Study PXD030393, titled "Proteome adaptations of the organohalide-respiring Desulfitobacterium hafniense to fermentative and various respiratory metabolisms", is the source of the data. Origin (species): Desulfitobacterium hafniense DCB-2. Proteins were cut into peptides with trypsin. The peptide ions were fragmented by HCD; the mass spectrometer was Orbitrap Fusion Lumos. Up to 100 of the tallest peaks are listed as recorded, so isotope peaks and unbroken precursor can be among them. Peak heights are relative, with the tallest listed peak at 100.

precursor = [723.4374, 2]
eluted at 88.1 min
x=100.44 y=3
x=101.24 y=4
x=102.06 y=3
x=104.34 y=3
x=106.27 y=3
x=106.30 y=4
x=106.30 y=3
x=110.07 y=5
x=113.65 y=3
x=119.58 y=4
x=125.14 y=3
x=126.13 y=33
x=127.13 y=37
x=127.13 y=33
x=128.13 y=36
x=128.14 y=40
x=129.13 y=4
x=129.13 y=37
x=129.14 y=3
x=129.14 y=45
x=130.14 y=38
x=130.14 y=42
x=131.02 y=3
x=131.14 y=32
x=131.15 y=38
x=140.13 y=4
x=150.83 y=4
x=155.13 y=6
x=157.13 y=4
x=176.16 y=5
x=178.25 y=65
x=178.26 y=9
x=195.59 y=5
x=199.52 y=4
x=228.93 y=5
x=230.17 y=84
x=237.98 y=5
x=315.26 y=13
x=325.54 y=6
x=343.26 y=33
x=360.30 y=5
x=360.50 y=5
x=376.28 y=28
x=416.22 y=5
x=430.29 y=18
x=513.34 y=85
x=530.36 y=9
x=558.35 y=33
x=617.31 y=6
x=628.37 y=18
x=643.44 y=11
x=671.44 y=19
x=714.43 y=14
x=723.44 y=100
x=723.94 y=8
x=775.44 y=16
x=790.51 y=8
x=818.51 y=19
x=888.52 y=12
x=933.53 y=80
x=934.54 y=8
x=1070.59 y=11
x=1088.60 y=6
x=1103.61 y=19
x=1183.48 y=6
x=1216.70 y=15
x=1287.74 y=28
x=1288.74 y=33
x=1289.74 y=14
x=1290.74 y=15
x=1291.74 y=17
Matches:
  [TMT6plex]-LSQLFDHK[TMT6plex] [0.99]
Modified residues: a TMT 6/10/11-plex tag on the N-terminus and a TMT 6/10/11-plex tag on K8
Formula: C61[13C]8H110N14[15N]2O17
Monoisotopic mass: 1444.8444 Da
Explained intensity: 77%
Bonds covered: 7 of 7
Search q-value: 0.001
Protein: ABC transporter related (Dhaf_4465, B8FVR6)
Position in protein: 424-431
Species: Desulfitobacterium hafniense
Measured neutral mass: 1444.860 Da
Order not shown by the fragments: none
Marked peaks:
- 723.44: prec²⁺
- 513.34: y2
- 230.17: cleaved tag
- 933.53: b6
- 129.14: reporter
- 130.14: reporter
- 128.14: reporter
- 131.15: reporter
- 130.14: reporter
- 127.13: reporter
- 129.13: reporter
- 128.13: reporter
- 558.35: b3
- 126.13: reporter
- 343.26: b1
- 127.13: reporter
- 131.14: reporter
- 376.28: y1
- 818.51: b5
- 671.44: b4
- 1103.61: y7
- 430.29: b2
- 628.37: y3
- 775.44: y4
- 714.43: prec-H2O²⁺
- 315.26: a1
- 888.52: y5
- 643.44: a4
- 1070.59: b7
- 530.36: a3
- 790.51: a5
- 723.94: prec²⁺ isotope
- 934.54: b6 isotope
- 110.07: imm H
- 129.13: reporter
- 129.14: reporter